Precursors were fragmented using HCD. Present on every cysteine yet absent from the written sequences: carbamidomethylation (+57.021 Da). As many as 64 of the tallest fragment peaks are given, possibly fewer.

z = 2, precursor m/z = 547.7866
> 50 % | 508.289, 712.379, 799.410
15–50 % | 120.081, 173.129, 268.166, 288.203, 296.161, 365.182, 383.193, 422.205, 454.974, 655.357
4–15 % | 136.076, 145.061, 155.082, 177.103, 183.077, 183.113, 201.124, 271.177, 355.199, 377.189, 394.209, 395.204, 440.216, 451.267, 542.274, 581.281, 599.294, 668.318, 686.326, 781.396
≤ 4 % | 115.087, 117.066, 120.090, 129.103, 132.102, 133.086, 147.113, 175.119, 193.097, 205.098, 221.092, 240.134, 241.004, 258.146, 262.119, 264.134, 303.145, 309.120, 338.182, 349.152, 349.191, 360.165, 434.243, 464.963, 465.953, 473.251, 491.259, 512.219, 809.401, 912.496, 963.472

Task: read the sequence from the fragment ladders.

Precursor neutral mass is 1093.559 Da (m/z 547.7866, charge state 2+).

y series, read from the C-terminus, beginning at water plus a proton (19.018):
y1 132.102: +113.084 = L/I
y2 288.203: +156.101 = R
y3 451.267: +163.064 = Y
y4 508.289: +57.022 = G
y5 655.357: +147.068 = F
y6 712.379: +57.022 = G
y7 799.410: +87.031 = S
y8 912.496: +113.086 = L/I
From the last y ion to the intact peptide (MH+): 182.07 = a gap that this step does not resolve

b ladder, starting at 1.007 for a proton, read from the N-terminus:
b(n) 183.077: +182.070 = a gap that this step does not resolve
b(n) 296.161: +113.084 = L/I
b(n) 383.193: +87.032 = S
b(n) 440.216: +57.023 = G
b(n) 963.472: +523.256 = a gap that this step does not resolve
Between the last b ion and the whole peptide (MH+ - H2O): 113.08 = L/I

Combined: [gap 182.070]LSGFGYRL. These steps give only the mass of each gap. L stands for leucine or isoleucine, which have the same mass.

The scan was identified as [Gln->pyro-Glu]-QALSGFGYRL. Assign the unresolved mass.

The gap of 182.070 is [Gln->pyro-Glu]-QA, calculated 182.069.
Calculated mass 1093.556 Da; observed 1093.559 Da.

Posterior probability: 0.99
Peak labels: 132.10 [y1]; 288.20 [y2]; 451.27 [y3]; 508.29 [y4]; 655.36 [y5]; 712.38 [y6]; 799.41 [y7]; 912.50 [y8]; 183.08 [b2]; 296.16 [b3]; 383.19 [b4]; 440.22 [b5]; 963.47 [b9]; 271.18 [y2-NH3]; 434.24 [y3-NH3]; 491.26 [y4-NH3]; 781.40 [y7-H2O]; 365.18 [b4-H2O]; 422.21 [b5-H2O]; 155.08 [a2]; 268.17 [a3]; 355.20 [a4]; 117.07 [SG-CO internal]; 145.06 [SG internal]; 173.13 [LS-CO internal]; 177.10 [GF-CO internal]; 183.11 [LS-H2O internal]; 193.10 [GY-CO internal]; 201.12 [LS internal]; 205.10 [GF internal]; 221.09 [GY internal]; 240.13 [LSG-H2O internal]; 258.15 [LSG internal]; 262.12 [GFG internal]; 349.15 [SGFG internal]; 120.08 [imm. F]; 136.08 [imm. Y]